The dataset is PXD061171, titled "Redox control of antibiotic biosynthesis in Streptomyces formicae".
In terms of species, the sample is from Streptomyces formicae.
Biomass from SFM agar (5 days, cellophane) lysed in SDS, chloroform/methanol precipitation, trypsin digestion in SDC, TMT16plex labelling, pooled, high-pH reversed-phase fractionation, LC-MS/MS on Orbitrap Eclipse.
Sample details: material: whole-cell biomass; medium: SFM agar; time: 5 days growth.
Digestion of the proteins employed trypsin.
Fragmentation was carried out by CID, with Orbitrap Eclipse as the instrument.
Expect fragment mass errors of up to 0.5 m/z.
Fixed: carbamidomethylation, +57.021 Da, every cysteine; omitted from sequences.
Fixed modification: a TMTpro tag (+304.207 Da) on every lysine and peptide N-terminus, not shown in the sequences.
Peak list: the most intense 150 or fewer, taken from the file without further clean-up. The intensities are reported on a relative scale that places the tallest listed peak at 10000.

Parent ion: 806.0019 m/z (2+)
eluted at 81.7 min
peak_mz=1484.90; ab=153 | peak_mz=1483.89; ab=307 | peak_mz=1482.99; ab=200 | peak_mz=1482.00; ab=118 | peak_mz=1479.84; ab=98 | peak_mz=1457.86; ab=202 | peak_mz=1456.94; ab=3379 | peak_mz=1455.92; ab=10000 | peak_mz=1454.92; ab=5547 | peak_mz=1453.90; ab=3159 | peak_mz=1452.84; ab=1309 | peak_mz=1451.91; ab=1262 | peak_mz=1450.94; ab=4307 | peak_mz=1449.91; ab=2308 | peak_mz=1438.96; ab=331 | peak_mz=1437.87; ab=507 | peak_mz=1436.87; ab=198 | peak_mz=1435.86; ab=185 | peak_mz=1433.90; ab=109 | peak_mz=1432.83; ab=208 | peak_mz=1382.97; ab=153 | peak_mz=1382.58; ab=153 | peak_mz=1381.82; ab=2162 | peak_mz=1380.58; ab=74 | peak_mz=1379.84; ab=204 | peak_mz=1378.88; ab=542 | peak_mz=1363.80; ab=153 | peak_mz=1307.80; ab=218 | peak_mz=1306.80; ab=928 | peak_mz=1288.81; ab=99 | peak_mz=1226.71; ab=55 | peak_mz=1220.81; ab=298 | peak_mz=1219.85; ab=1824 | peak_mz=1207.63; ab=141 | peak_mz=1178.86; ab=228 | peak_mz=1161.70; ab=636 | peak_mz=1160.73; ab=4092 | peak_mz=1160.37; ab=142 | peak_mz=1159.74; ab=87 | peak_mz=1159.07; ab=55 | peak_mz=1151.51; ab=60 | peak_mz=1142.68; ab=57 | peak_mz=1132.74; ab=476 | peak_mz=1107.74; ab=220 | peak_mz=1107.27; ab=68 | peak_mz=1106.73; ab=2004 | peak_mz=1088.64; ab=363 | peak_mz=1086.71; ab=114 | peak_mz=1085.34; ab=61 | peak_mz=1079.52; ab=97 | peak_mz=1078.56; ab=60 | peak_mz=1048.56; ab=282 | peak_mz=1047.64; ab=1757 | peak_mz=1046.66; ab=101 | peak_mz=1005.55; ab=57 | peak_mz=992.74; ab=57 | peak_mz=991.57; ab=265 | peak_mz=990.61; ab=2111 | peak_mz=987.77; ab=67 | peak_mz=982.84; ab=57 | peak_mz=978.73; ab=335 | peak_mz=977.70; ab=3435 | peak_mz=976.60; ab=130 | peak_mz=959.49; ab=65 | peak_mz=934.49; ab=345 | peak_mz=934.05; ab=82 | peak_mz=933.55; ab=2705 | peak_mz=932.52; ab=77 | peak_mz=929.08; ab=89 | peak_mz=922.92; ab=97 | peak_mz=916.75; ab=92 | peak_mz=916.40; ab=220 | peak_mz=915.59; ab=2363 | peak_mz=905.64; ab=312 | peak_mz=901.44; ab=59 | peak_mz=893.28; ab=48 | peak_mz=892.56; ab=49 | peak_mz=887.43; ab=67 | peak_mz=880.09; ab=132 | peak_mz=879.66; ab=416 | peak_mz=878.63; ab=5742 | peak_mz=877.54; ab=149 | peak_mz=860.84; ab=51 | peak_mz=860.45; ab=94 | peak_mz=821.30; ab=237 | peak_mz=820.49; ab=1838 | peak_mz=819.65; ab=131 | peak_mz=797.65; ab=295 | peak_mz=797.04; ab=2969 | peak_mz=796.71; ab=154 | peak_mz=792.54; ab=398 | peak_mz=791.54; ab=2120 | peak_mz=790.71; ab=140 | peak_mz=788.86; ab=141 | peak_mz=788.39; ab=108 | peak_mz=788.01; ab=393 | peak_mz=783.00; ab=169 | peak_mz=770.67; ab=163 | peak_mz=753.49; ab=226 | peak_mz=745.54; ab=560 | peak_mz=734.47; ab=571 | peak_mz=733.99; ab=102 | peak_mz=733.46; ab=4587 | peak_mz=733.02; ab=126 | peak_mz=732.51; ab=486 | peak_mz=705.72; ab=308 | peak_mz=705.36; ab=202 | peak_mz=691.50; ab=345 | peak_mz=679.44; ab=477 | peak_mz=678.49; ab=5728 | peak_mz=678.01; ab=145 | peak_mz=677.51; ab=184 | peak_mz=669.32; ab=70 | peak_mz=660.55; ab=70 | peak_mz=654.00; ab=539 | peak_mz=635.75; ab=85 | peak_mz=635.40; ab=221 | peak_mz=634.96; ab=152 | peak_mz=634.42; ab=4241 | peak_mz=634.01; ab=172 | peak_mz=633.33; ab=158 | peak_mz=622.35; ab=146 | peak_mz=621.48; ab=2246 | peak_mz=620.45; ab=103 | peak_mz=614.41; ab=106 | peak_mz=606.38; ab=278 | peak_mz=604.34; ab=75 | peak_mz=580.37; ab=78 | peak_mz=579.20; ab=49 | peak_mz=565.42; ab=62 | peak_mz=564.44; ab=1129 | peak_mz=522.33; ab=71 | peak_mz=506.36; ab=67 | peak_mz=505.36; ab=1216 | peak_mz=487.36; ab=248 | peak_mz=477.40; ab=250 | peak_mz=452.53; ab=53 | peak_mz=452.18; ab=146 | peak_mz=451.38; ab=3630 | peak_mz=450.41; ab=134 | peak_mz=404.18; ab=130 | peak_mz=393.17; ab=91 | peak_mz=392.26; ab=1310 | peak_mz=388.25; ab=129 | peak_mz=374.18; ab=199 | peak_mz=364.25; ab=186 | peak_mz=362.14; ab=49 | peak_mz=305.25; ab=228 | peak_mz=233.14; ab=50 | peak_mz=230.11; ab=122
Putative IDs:
  SLEVSLGGLK (prob. 0.99)
Modifications: only the fixed ones | Elemental formula: C60[13C]14H129N13[15N]4O21 | Calculated mass: 1609.9900 Da | Mass error: -0.5 ppm | Matched intensity: 55% | Bond coverage: 9 of 9 | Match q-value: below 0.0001 | Species: Streptomyces formicae | Stretches of unproven order: none
Fragment assignments: 878.63 y(6) | 678.49 y(4) | 733.46 b(4) | 634.42 b(3) | 1160.73 b(9) | 451.38 y(1) | 977.70 y(7) | 797.04 precursor-H2O++ | 933.55 b(6) | 915.59 b(6)-H2O | 621.48 y(3) | 791.54 y(5) | 990.61 b(7) | 1106.73 y(8) | 820.49 b(5) | 1219.85 y(9) | 1047.64 b(8) | 392.26 b(1) | 505.36 b(2) | 564.44 y(2) | 1161.70 b(9) 13C | 679.44 y(4) 13C | 1132.74 a(9) | 879.66 y(6) 13C | 1088.64 y(8)-H2O | 978.73 y(7) 13C | 905.64 a(6) | 1220.81 y(9) 13C | 1048.56 b(8) 13C | 606.38 a(3) | 991.57 b(7) 13C | 477.40 a(2) | 487.36 b(2)-H2O | 821.30 b(5) 13C | 916.40 b(6)-H2O 13C | 452.18 y(1) 13C | 622.35 y(3) 13C | 393.17 b(1) 13C | 506.36 b(2) 13C | 565.42 y(2) 13C